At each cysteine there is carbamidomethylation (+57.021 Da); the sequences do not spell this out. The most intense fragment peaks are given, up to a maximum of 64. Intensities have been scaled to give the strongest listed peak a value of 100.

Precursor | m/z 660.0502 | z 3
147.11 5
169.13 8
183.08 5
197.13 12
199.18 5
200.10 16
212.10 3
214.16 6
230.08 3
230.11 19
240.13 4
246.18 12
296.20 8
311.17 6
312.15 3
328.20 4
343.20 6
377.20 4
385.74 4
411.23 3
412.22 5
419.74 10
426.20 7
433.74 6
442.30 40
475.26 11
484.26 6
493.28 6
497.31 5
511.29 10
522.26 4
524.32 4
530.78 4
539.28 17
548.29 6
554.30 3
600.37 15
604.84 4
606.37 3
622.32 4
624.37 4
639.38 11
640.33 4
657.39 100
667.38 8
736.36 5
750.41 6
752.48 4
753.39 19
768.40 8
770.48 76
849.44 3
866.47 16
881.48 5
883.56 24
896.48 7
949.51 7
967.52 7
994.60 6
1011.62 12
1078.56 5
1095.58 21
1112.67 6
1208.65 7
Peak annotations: y1 at 147.11; PV-CO internal at 169.13; b2-NH3 at 183.08; PV internal at 197.13; b2 at 200.10; TQ-H2O internal at 212.10; DN internal at 230.08; TQ internal at 230.11; y2 at 246.18; PVV internal at 296.20; b3-NH3 at 311.17; PVD internal at 312.15; b3 at 328.20; ITQ internal at 343.20; b7(2+) at 377.20; y8(2+) at 385.74; PVDN internal at 426.20; b8(2+) at 433.74; y4 at 442.30; b9-H2O(2+) at 475.26; b9(2+) at 484.26; y10-H2O(2+) at 497.31; b5 at 524.32; b10-H2O(2+) at 539.28; b10(2+) at 548.29; y6 at 600.37; b11(2+) at 604.84; b6-NH3 at 622.32; y7-H2O at 639.38; PVDNIT internal at 640.33; y7 at 657.39; b7-NH3 at 736.36; b7 at 753.39; y8 at 770.48; b8-NH3 at 849.44; b8 at 866.47; y9 at 883.56; b9-H2O at 949.51; b9 at 967.52; y10-NH3 at 994.60; y10 at 1011.62; b10 at 1095.58; y11 at 1112.67; b11 at 1208.65
Ranked matches:
  AQKPVDNITQIIGGTPVVK - confident
Elemental formula: C88H152N24O27; Theoretical neutral mass: 1977.1259 Da; Share of listed intensity explained: 84%; Bond coverage: 13 of 18; Residues whose order the peaks leave open: A1-Q2, P4-V5, D6-N7, G14-T15, P16-V17

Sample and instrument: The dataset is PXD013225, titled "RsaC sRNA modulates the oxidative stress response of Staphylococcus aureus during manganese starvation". Source species: Staphylococcus aureus. The sample: material: cytoplasmic proteins; method: label-free nanoLC-MS/MS. Digestion of the proteins employed trypsin.